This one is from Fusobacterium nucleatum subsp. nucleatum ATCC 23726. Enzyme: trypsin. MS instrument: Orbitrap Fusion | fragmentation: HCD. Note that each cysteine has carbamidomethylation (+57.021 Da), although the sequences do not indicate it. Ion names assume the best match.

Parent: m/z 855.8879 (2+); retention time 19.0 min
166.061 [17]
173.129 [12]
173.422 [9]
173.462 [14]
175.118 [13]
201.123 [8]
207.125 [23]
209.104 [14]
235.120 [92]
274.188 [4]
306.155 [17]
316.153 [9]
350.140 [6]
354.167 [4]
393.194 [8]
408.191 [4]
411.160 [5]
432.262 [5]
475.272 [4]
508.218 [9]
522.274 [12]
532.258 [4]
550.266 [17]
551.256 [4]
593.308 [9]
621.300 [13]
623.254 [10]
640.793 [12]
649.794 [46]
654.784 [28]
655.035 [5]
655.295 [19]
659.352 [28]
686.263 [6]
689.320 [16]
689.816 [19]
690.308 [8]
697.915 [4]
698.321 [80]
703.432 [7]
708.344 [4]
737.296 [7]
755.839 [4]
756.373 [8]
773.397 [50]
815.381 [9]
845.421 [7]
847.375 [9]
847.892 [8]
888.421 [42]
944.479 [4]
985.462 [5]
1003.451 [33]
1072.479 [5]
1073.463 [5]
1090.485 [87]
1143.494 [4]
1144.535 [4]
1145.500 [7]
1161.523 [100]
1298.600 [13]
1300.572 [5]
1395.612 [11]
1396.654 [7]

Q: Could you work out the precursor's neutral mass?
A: The neutral mass is 1709.761 Da, from (m/z − 1.00728) × 2.

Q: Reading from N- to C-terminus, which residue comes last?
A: Arginine [R].

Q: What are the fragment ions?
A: 175.118 = y1; 274.188 = y2; 475.272 = y4; 659.352 = y6; 773.397 = y7; 888.421 = y8; 1003.451 = y9; 1090.485 = y10; 1161.523 = y11; 649.794 = y12²⁺; 698.321 = y13²⁺; 755.839 = y14²⁺; 201.123 = b2; 316.153 = b3; 550.266 = b5; 621.300 = b6; 708.344 = b7; 756.373 = y7-NH3; 1072.479 = y10-H2O; 1073.463 = y10-NH3; 640.793 = y12-H2O²⁺; 689.320 = y13-H2O²⁺; 689.816 = y13-NH3²⁺; 532.258 = b5-H2O; 173.129 = a2; 522.274 = a5; 593.308 = a6; 847.375 = p-NH3²⁺; 207.125 = internal-PH-CO; 209.104 = internal-HA; 235.120 = internal-PH; 393.194 = internal-PHAS; 508.218 = internal-PHASN(+0.98)

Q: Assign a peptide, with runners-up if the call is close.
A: SLDPHASN(+0.98)DNPSSNVR - 0.99

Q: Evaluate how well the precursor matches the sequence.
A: With a calculated m/z of 855.8875, the error comes to +0.4 ppm.

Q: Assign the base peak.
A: At m/z 1161.523 the ion is y11, which denotes the last 11 residues (ASNDNPSSNVR), charge 1+.

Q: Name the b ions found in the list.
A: b2, b3, b5, b6 and b7.